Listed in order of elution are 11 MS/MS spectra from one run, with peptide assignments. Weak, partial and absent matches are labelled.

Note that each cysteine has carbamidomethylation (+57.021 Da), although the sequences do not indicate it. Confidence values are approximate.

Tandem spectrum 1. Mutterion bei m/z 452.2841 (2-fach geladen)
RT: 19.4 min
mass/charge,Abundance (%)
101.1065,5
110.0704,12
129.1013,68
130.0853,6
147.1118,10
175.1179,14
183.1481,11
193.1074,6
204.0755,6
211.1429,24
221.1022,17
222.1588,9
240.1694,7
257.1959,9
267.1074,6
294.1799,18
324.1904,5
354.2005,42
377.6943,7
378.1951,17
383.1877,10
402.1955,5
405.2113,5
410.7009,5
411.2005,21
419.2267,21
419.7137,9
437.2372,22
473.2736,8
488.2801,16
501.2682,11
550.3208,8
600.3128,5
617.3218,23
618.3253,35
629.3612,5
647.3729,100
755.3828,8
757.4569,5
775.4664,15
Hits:
1. KKPIE(me)FK (prob. 90%)
Assignments:
ion	m/z
y1	147.1118
y2	294.1799
y3	437.2372
y4	550.3208
y5	647.3729
y5++	324.1904
y6	775.4664
b2	257.1959
b6	757.4569
y1-H2O	129.1013
y1-NH3	130.0853
y3-H2O	419.2267
y5-H2O	629.3612
b2-NH3	240.1694
a1	101.1065
int PIE(me)	354.2005
int PIE(me)F	501.2682

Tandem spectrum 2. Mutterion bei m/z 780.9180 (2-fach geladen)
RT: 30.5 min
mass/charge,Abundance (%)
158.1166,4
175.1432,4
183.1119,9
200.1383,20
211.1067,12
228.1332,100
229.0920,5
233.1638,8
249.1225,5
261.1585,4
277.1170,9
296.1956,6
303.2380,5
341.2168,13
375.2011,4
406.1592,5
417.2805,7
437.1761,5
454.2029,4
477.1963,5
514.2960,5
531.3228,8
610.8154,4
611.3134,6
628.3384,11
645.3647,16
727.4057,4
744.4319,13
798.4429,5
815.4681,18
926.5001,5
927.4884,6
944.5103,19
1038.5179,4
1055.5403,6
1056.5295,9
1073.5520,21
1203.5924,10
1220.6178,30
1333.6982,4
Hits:
1. INIFEEAVNNNKK(me2) (prob. 70%)
2. INIFEEAVNNNK(me2)K (prob. 20%)
Assignments under the best match:
ion	m/z
y1	175.1432
y2	303.2380
y3	417.2805
y4	531.3228
y5	645.3647
y6	744.4319
y7	815.4681
y8	944.5103
y9	1073.5520
y10	1220.6178
y10++	610.8154
y11	1333.6982
b2	228.1332
b3	341.2168
y1-NH3	158.1166
y4-NH3	514.2960
y5-NH3	628.3384
y6-NH3	727.4057
y7-NH3	798.4429
y8-H2O	926.5001
y8-NH3	927.4884
y9-H2O	1055.5403
y9-NH3	1056.5295
y10-NH3	1203.5924
b2-NH3	211.1067
a2	200.1383
int NN	229.0920
int IF-CO	233.1638
int FE-CO	249.1225
int IF	261.1585
int FE	277.1170
int NIF	375.2011
int FEE	406.1592
int FEEA	477.1963

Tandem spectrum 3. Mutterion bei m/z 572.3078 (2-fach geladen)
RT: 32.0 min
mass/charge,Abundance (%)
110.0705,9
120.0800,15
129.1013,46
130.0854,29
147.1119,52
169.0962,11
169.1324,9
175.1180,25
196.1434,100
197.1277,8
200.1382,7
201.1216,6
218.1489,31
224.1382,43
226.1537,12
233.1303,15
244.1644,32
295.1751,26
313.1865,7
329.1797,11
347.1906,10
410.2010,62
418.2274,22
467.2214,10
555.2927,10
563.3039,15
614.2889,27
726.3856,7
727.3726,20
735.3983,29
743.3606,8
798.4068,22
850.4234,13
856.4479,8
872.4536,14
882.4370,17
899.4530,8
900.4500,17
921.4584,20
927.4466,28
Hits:
1. (ac)-LRDWISSPK (prob. 35%)
2. other (prob. 65%)
Assignments:
ion	m/z
y1	147.1119
y2	244.1644
y4	418.2274
b5	726.3856
b7	900.4500
y1-H2O	129.1013
y1-NH3	130.0854
y2-H2O	226.1537
y3-H2O	313.1865
b2-NH3	295.1751
b3-NH3	410.2010
b7-H2O	882.4370
a7	872.4536
p-H2O++	563.3039

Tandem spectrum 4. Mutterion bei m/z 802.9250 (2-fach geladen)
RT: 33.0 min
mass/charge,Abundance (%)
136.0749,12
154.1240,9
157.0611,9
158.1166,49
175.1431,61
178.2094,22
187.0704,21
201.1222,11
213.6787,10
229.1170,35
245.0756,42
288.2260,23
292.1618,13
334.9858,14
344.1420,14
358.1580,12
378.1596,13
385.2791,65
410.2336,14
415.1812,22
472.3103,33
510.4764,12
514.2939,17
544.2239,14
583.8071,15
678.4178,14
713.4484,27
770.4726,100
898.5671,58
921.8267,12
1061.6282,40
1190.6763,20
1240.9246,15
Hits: unassigned

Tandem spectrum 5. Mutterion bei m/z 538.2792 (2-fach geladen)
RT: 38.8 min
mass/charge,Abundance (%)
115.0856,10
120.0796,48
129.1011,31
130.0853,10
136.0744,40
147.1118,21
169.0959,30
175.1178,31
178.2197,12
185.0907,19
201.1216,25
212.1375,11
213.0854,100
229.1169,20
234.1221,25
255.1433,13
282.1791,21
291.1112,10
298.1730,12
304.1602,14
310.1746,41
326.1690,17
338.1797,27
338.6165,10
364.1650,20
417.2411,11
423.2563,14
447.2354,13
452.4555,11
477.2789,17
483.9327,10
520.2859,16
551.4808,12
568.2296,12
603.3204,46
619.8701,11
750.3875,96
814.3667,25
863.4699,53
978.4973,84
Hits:
1. PDIFWIER (prob. 99%)
Assignments:
ion	m/z
y1	175.1178
y2	304.1602
y3	417.2411
y4	603.3204
y5	750.3875
y6	863.4699
y7	978.4973
b2	213.0854
b3	326.1690
a2	185.0907
a3	298.1730
int DI-CO	201.1216
int DI	229.1169
int IFW	447.2354
imm F	120.0796

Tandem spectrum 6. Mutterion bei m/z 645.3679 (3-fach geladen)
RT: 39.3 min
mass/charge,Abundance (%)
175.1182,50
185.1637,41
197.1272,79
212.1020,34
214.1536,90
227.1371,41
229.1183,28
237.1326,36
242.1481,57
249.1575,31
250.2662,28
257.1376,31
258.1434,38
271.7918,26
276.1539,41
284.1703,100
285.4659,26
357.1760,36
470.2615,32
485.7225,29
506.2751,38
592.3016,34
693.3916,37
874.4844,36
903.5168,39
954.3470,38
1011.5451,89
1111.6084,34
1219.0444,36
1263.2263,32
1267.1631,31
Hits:
1. QLLQEVLVHLDQ(deam)LKEK (prob. 75%)
2. other (prob. 25%)
Assignments:
ion	m/z
y2	276.1539
y7	874.4844
y8	1011.5451
y8++	506.2751
y15++	903.5168
b2	242.1481
y2-H2O	258.1434
b6-H2O	693.3916
a2	214.1536
int QEV	357.1760
int LQEV	470.2615

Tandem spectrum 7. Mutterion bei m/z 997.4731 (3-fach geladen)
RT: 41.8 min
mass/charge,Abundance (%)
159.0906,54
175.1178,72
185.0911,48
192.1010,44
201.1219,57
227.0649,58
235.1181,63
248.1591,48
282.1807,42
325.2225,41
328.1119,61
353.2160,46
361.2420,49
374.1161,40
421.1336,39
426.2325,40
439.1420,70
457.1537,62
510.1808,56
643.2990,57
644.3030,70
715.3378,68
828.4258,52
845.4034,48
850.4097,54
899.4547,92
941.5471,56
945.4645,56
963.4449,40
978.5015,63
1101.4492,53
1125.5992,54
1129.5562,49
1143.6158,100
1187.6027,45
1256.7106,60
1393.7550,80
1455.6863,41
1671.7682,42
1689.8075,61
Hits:
1. EDETAAVSTIAAAAPHYLESW(ox)GDVEITK (prob. 35%)
2. other (prob. 65%)
Assignments:
ion	m/z
y2	248.1591
y3	361.2420
y12	1455.6863
y14	1689.8075
y14++	845.4034
y22++	1187.6027
b3	374.1161
y8-H2O	945.4645
y21-NH3++	1129.5562
b2-H2O	227.0649
b4-H2O	457.1537
imm W	159.0906

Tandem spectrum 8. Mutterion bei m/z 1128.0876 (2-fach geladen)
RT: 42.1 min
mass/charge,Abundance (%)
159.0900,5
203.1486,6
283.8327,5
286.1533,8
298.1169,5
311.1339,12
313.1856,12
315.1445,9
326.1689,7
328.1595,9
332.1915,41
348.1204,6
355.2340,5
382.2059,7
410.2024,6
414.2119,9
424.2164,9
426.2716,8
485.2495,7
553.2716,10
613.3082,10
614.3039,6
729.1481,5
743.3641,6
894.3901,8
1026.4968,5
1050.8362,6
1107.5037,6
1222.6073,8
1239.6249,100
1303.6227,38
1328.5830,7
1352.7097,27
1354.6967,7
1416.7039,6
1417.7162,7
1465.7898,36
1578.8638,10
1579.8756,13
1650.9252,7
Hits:
1. VWQAGAILLPVNSVGVM(ox)GDER(me2) (prob. 40%)
2. other (prob. 60%)
Assignments:
ion	m/z
y1	203.1486
y2	332.1915
y10	1107.5037
y12	1303.6227
y13	1416.7039
b2	286.1533
b3	414.2119
b4	485.2495
b6	613.3082
y7-CH4SO	743.3641
y12-CH4SO	1239.6249
y13-CH4SO	1352.7097
y14-CH4SO	1465.7898
int AGAI	313.1856
int QAGA	328.1595
int GAIL	355.2340
imm W	159.0900
y13 13C	1417.7162

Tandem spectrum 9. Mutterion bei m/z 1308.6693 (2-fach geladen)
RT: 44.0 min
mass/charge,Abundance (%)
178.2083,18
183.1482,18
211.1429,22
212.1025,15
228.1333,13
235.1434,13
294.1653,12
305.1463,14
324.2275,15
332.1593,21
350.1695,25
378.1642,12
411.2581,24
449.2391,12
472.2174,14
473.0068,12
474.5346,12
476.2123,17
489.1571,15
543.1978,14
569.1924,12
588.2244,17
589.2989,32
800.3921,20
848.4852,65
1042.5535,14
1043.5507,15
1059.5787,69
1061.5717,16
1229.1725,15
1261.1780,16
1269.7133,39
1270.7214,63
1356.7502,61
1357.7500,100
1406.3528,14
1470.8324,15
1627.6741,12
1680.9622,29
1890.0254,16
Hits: no confident match

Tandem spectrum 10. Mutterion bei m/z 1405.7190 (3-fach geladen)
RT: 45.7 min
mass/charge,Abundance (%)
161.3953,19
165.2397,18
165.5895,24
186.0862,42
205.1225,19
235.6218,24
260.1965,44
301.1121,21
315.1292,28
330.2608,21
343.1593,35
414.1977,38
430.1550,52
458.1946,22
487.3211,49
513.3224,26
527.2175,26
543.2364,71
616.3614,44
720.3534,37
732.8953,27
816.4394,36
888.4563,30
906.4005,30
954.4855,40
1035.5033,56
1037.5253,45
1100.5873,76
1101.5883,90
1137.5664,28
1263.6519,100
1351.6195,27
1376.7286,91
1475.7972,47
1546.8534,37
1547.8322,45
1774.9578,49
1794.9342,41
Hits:
1. IDNAEIKDTTIIHTIDNPYSSVGGLAVLYGNLAEEGAVIK as its M+1 isotope (prob. 65%)
2. IDNAEIKDTTIIHTIDN(deam)PYSSVGGLAVLYGNLAEEGAVIK (prob. 25%)
Assignments under the best match:
ion	m/z
y2	260.1965
y5	487.3211
y6	616.3614
y8	816.4394
y11	1100.5873
y12	1263.6519
y13	1376.7286
y14	1475.7972
y15	1546.8534
b3	343.1593
b4	414.1977
b5	543.2364
b13++	732.8953
b17++	954.4855
b16-H2O++	888.4563
int NA	186.0862
int DNA	301.1121
int NAE	315.1292
int DNAE	430.1550
y11 13C	1101.5883

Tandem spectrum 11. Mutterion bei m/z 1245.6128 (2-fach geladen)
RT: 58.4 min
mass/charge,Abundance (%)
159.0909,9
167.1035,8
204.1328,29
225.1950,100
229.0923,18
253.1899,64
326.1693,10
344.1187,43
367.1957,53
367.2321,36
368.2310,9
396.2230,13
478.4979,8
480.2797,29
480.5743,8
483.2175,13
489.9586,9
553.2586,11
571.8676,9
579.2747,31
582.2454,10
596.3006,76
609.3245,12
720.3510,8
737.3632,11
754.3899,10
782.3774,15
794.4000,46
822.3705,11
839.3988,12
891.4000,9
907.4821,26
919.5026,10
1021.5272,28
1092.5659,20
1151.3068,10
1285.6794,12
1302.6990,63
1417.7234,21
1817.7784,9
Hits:
1. (+26)-ILNNDWGSFDPLANLGQELYGK (prob. 90%)
Assignments:
ion	m/z
y2	204.1328
y3	367.1957
y4	480.2797
y5	609.3245
y7	794.4000
y8	907.4821
y9	1021.5272
y10	1092.5659
y12	1302.6990
y13	1417.7234
b2	253.1899
b3	367.2321
b5	596.3006
b6	782.3774
b7	839.3988
y6-NH3	720.3510
y12-NH3	1285.6794
b5-NH3	579.2747
b7-NH3	822.3705
a2	225.1950
int NN	229.0923
int DPL	326.1693
int NND	344.1187
int PLAN	396.2230
imm W	159.0909

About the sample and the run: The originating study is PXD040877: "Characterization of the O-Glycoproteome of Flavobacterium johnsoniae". Species of origin: Flavobacterium johnsoniae UW101. The proteins underwent trypsin digestion. The mass spectrometer used for acquisition was Orbitrap Fusion Lumos.